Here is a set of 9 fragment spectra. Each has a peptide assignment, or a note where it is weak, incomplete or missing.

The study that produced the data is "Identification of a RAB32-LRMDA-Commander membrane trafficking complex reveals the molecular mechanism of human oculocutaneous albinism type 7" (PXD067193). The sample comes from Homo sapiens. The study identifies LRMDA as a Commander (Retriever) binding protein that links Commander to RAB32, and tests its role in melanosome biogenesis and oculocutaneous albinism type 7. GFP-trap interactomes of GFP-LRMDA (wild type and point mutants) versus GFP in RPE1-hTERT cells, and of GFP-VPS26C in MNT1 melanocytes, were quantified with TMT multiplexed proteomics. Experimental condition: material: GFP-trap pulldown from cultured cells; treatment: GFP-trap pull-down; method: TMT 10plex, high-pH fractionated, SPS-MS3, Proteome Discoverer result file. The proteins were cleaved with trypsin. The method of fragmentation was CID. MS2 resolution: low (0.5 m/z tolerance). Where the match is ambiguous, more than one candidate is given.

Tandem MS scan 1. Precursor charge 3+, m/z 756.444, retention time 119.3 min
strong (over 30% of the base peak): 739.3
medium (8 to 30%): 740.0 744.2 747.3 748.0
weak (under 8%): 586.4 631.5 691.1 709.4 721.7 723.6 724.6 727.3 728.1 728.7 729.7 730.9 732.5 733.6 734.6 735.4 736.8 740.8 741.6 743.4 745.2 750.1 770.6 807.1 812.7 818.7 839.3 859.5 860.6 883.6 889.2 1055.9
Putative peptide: [TMT6plex]-QLLADIIQFHPGDTLK[TMT6plex] 0.90
PTMs: a TMT 6/10/11-plex tag on the N-terminus and a TMT 6/10/11-plex tag on K16
Peak annotations:
y6 859.5
y12^2 807.1
y6 isotope 860.6

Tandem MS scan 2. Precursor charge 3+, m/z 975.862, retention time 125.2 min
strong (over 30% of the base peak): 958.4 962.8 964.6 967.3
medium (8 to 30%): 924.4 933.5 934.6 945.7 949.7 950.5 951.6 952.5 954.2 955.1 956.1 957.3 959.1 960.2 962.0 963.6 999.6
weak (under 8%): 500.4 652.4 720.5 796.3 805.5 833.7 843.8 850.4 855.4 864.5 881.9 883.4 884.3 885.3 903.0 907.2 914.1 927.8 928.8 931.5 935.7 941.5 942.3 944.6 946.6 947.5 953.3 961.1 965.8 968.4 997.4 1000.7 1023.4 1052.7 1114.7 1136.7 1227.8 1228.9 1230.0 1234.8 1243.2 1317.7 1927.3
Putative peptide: [TMT6plex]-LDFSLQPETGPGNLIDPIHEFK[TMT6plex] 0.90
PTMs: a TMT 6/10/11-plex tag on the N-terminus and a TMT 6/10/11-plex tag on K22
Peak annotations:
b6 933.5
b16-H2O^2 955.1
b6 isotope 934.6
y6 999.6
y16^2 997.4
y7 1114.7
y8 1227.8
y20^2 1234.8
y6^2 500.4
y3 652.4
b5 805.5
y6 isotope 1000.7
y8 isotope 1228.9
y13^2 833.7
b10 1317.7

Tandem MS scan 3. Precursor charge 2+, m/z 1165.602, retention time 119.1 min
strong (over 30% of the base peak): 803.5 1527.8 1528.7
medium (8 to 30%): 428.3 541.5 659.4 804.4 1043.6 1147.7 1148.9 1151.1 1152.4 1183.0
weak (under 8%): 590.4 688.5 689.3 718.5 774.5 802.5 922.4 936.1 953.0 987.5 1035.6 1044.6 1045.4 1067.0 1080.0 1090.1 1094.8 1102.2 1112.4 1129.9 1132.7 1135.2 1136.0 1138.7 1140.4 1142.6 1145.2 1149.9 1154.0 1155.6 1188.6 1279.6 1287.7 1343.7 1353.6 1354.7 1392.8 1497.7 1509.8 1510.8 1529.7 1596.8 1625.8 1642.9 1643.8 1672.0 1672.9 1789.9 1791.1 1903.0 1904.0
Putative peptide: [TMT6plex]-VVIFDPSWNPATDAQAVDR 0.90
PTMs: a TMT 6/10/11-plex tag on the N-terminus
Peak annotations:
y14 1527.8
b5 803.5
y14 isotope 1528.7
b5 isotope 804.4
y10 1043.6
y6 659.4
b2 428.3
b3 541.5
b9 1287.7
b4 688.5
y10 isotope 1044.6
b13 1672.0
b13 isotope 1672.9
y12 1343.7
y17 isotope 1904.0
y15 1642.9
y14-NH3 1510.8
y17 1903.0
y16 1789.9
y14-H2O 1509.8
b8-H2O 1155.6
y7 774.5
y15 isotope 1643.8
y16 isotope 1791.1
y15-NH3 1625.8
b7 987.5
b4 isotope 689.3

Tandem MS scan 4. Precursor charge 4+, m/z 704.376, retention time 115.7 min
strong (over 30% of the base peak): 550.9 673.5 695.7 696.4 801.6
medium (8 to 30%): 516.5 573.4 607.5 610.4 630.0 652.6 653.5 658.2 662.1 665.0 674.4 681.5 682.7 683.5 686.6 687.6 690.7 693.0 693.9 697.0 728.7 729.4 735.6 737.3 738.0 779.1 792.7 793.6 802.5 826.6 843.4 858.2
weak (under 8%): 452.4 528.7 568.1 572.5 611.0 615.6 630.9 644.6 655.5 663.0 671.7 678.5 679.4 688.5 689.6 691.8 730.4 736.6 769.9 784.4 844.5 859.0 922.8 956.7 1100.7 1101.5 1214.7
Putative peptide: [TMT6plex]-QLSDGIQELQQSLNQDFHQK[TMT6plex] 0.99
PTMs: a TMT 6/10/11-plex tag on the N-terminus and a TMT 6/10/11-plex tag on K20
Peak annotations:
y15^3 695.7
b4 or y9^2 673.5
y11^2 801.6
b8^2 550.9
y8^2 630.0
b12^2 779.1
y7^2 573.4
b11^2 735.6
y10^2 737.3
b6 843.4
y14^3 658.2
b13-H2O^2 or b6-NH3 826.6
y12^2 858.2
y6^2 516.5
b15^2 956.7
y5^2 452.4
b8 1100.7
b6 isotope 844.5
b12-H2O^2 769.9
y13^2 922.8

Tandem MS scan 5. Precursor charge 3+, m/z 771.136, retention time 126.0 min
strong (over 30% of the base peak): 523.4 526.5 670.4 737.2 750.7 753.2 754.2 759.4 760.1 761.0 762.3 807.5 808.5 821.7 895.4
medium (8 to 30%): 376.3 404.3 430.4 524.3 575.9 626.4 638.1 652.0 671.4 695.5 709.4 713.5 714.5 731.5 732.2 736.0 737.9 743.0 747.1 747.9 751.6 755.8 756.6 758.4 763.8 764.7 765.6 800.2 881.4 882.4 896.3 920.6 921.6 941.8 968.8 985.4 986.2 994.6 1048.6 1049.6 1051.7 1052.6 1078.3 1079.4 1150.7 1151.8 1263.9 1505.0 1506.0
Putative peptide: [TMT6plex]-LSPVSPALGVLQLHFFK[TMT6plex] 0.99
PTMs: a TMT 6/10/11-plex tag on the N-terminus and a TMT 6/10/11-plex tag on K17
Peak annotations:
y4 807.5
y3 670.4
y2 523.4
b13^2 753.2
b15^2 895.4
y4 isotope 808.5
b9^2 526.5
b14^2 821.7
y3 isotope 671.4
y16^2 985.4
y15^2 941.8
y5 920.6
b4 626.4
b10^2 575.9
b10 1150.7
b16^2 968.8
b7 881.4
b9 1051.7
b9 isotope 1052.6
b5-H2O 695.5
y1 376.3
b5 713.5
y5 isotope 921.6
y6 1048.6
b7 isotope 882.4
b13 1505.0
b11 1263.9
y2 isotope 524.3
b2 430.4
y4^2 404.3
b8 994.6
b10 isotope 1151.8
y12^2 800.2
y6 isotope 1049.6

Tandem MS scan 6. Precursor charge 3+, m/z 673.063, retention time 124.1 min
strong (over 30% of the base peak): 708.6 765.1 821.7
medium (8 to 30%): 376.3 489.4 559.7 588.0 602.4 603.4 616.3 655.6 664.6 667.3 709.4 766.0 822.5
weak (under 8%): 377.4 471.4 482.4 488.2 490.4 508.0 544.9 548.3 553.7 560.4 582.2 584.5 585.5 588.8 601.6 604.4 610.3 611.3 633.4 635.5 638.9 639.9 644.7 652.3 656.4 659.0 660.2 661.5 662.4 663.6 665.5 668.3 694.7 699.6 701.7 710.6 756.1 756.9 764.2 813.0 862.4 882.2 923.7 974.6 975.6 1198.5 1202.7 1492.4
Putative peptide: [TMT6plex]-GNFSPLELDNVLLK[TMT6plex] 0.90
PTMs: a TMT 6/10/11-plex tag on the N-terminus and a TMT 6/10/11-plex tag on K14
Peak annotations:
b11^2 708.6
b12^2 765.1
b13^2 821.7
y3 602.4
y1 376.3
y2 489.4
y3 isotope 603.4
precursor-H2O^3 667.3
y2 isotope 490.4
y1 isotope 377.4
b10^2 659.0
y3-H2O 584.5
b11-H2O^2 699.6
b12-H2O^2 756.1
y4 701.7
b9 1202.7
y3-H2O isotope 585.5

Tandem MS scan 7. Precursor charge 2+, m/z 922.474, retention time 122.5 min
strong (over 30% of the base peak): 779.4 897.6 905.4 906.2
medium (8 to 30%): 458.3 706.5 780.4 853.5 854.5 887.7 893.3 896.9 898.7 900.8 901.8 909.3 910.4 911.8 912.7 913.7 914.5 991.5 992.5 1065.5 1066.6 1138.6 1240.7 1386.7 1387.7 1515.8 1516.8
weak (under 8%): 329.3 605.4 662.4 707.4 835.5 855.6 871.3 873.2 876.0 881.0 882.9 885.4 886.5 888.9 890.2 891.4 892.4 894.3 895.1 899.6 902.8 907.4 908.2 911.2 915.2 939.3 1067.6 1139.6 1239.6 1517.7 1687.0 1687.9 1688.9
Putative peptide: [TMT6plex]-VEFTFPDFVTEGAR 0.99
PTMs: a TMT 6/10/11-plex tag on the N-terminus
Peak annotations:
y7 779.4
b7 1065.5
b7 isotope 1066.6
precursor-H2O^2 913.7
y7 isotope 780.4
b5 853.5
y9 991.5
y13 1515.8
b5 isotope 854.5
y10 1138.6
y12 1386.7
b2 458.3
y12 isotope 1387.7
y13 isotope 1516.8
b4 706.5
y9 isotope 992.5
y11 1239.6
b3 605.4
y10 isotope 1139.6
b5-H2O 835.5
b1 329.3

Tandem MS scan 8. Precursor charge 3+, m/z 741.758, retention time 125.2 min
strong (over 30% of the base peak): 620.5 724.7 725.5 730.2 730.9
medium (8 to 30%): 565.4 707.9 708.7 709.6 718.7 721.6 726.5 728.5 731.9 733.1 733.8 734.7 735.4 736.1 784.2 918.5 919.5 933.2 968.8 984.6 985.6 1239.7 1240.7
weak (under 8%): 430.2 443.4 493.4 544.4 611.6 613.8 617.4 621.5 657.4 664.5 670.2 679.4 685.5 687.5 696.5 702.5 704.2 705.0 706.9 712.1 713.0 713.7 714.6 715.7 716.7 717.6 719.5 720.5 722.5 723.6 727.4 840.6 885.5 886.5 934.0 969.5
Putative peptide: [TMT6plex]-DLVSLQVPEEQVLNAALR 0.90
PTMs: a TMT 6/10/11-plex tag on the N-terminus
Peak annotations:
y11^2 620.5
b15^2 933.2
b7 984.6
b12^2 784.2
b7 isotope 985.6
b16^2 968.8
b11^2 734.7
y11 1239.7
y13^2 733.8
precursor-H2O^3 736.1
y11 isotope 1240.7
b6 885.5
b13^2 840.6
y6 657.4
b6 isotope 886.5
y5 544.4

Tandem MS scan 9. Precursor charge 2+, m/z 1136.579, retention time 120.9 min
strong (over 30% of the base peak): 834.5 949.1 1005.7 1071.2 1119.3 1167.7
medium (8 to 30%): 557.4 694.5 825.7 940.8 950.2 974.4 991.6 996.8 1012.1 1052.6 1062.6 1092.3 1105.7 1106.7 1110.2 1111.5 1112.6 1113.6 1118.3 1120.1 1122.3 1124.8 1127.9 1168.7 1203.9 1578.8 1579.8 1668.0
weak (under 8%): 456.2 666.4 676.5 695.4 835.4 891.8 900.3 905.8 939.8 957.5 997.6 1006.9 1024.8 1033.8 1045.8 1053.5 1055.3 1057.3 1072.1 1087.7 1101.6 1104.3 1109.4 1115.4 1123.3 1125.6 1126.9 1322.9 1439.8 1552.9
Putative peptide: none found